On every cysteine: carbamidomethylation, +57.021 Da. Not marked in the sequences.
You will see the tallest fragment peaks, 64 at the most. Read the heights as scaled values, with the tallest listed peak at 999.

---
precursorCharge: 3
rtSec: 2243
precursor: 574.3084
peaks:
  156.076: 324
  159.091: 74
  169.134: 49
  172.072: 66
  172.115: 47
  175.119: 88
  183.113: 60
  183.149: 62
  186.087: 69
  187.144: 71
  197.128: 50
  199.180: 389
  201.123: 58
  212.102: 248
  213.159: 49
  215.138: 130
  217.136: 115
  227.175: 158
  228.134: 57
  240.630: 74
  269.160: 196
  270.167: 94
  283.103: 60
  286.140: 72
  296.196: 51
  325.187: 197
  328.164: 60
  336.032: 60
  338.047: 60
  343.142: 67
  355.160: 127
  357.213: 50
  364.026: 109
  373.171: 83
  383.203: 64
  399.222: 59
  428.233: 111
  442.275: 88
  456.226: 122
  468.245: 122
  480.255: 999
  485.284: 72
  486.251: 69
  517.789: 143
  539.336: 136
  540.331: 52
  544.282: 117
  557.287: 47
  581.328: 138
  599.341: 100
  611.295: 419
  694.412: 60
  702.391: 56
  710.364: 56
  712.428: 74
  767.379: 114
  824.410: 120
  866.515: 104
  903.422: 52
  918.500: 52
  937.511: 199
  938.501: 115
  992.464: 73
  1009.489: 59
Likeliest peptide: LLGDVTIANGGVMPNIH
Confidence in the match: 0.99
Molecular formula: C75H125N21O23S
Mass error: +3.2 ppm
Intensity explained: 65%
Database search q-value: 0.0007
Cleavage: one end was not made by the enzyme
Identified fragments:
| m/z | ion |
|---|---|
| 156.076 | y1 |
| 172.072 | NG internal |
| 183.113 | VT-H2O internal |
| 186.087 | AN internal |
| 187.144 | TI-CO internal |
| 197.128 | TI-H2O internal |
| 199.180 | a2 |
| 201.123 | VT internal |
| 212.102 | PN internal |
| 215.138 | TI internal |
| 227.175 | b2 |
| 228.134 | NI internal |
| 240.630 | y4 2+ |
| 269.160 | y2 |
| 286.140 | LGD internal |
| 325.187 | PNI internal |
| 328.164 | NGGV internal |
| 343.142 | MPN internal |
| 373.171 | GDVT internal |
| 383.203 | y3 |
| 399.222 | b4 |
| 456.226 | MPNI internal |
| 480.255 | y4 |
| 581.328 | b6-H2O |
| 599.341 | b6 |
| 611.295 | y5 |
| 694.412 | b7-H2O |
| 710.364 | y6 |
| 712.428 | b7 |
| 767.379 | y7 |
| 824.410 | y8 |
| 992.464 | y10-NH3 |
| 1009.489 | y10 |

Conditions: Sample: Nicotiana benthamiana. The proteins underwent trypsin digestion. The mass spectrometer used was Q Exactive, with HCD as the fragmentation method.